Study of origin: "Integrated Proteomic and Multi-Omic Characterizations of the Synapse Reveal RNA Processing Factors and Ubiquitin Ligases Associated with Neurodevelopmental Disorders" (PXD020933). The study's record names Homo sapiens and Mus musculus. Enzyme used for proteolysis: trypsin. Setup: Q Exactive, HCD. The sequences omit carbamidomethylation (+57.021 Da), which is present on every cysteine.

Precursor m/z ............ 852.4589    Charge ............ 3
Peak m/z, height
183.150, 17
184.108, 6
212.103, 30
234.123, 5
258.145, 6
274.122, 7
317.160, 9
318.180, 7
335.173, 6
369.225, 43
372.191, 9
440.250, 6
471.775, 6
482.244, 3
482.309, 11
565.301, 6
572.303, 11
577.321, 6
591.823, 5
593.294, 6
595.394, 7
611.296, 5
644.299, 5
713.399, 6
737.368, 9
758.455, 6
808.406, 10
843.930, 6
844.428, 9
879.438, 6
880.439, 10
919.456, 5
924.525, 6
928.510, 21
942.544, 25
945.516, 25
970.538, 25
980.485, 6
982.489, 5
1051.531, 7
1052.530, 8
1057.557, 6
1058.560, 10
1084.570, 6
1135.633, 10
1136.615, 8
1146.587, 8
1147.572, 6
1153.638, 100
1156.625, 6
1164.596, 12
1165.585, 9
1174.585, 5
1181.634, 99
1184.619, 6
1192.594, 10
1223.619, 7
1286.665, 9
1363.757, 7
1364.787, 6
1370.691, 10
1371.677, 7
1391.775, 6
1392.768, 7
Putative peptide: unknown